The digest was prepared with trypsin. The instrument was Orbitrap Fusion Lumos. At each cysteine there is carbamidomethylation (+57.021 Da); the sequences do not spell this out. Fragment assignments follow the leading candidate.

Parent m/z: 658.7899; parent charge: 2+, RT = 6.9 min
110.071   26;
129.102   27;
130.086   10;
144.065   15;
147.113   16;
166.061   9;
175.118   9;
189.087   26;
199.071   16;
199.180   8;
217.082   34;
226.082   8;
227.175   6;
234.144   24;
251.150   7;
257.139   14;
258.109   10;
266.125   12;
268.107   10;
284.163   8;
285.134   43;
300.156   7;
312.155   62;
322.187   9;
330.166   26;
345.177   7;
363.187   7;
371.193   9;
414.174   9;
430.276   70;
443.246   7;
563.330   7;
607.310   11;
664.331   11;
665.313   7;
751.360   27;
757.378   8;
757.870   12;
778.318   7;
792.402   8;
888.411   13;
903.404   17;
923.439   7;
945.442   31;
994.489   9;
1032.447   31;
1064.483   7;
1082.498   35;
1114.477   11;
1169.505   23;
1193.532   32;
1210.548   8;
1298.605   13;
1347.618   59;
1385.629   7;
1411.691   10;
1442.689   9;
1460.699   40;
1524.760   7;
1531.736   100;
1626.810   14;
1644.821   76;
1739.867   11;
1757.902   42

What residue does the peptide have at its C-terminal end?
K (lysine).

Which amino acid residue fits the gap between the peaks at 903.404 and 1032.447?
The two peaks differ by 129.043; this matches glutamate (E), residue mass 129.043.

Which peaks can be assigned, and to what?
y1 +K: 147.113
y7: 903.404
y8 +E: 1032.447
y9 +H: 1169.505
b2 +FH: 285.134
b3 +E: 414.174
b6 +SYN: 778.318
y1-H2O: 129.102
y1-NH3: 130.086
a2: 257.139
H immonium: 110.071

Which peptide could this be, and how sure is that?
FHESYNFNMK - 0.99